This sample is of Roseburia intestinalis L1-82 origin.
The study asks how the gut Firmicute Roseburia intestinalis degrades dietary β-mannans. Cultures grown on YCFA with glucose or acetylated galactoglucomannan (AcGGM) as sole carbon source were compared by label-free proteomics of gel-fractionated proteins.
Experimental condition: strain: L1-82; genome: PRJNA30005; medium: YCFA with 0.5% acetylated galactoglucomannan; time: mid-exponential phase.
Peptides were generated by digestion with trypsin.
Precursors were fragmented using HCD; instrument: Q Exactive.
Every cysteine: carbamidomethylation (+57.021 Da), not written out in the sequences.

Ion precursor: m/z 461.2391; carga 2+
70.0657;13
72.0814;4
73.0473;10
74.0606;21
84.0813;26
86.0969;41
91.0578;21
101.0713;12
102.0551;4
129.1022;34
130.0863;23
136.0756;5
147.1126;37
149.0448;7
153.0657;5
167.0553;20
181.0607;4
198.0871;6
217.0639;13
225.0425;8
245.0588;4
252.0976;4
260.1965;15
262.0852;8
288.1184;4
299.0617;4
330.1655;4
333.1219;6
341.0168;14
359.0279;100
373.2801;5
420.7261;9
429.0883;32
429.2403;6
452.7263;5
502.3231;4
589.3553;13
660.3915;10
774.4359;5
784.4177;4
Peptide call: M[+15.9949]NASEIIK [0.99]
Explained intensity: 46% | Measured neutral mass: 920.464 Da | Order not fixed by the main ion series: none
Peak assignments:
84.0813 Imm-K-NH3
86.0969 Imm-L/I
102.0551 Imm-E
129.1022 y1-H2O
130.0863 y1-NH3
147.1126 y1
198.0871 b2-CH4SO
245.0588 b2-NH3
260.1965 y2
262.0852 b2
288.1184 internal ASE
330.1655 internal SEI
333.1219 b3
373.2801 y3
429.2403 precursor-CH4SO^2
452.7263 precursor-NH3^2
502.3231 y4
589.3553 y5
660.3915 y6
774.4359 y7